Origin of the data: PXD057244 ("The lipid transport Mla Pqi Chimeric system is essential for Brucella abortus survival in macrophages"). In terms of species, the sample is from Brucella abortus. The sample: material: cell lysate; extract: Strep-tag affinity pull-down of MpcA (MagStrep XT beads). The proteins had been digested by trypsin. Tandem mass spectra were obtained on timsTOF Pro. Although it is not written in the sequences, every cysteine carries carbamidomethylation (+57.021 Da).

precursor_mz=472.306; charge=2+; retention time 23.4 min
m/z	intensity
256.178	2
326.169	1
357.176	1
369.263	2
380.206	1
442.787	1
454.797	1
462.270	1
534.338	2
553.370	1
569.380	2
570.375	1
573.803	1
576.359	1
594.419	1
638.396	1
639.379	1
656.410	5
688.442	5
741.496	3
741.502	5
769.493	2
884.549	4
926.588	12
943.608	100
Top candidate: RVLLSSLR
Match confidence: 90%
Modifications: none; Organism: Brucella abortus
Identified fragments: {"256.18": "b2", "369.26": "b3", "462.27": "y4", "569.38": "b5", "638.40": "b6-H2O", "656.41": "b6", "688.44": "y6", "741.50": "a7", "769.49": "b7", "943.61": "parent"}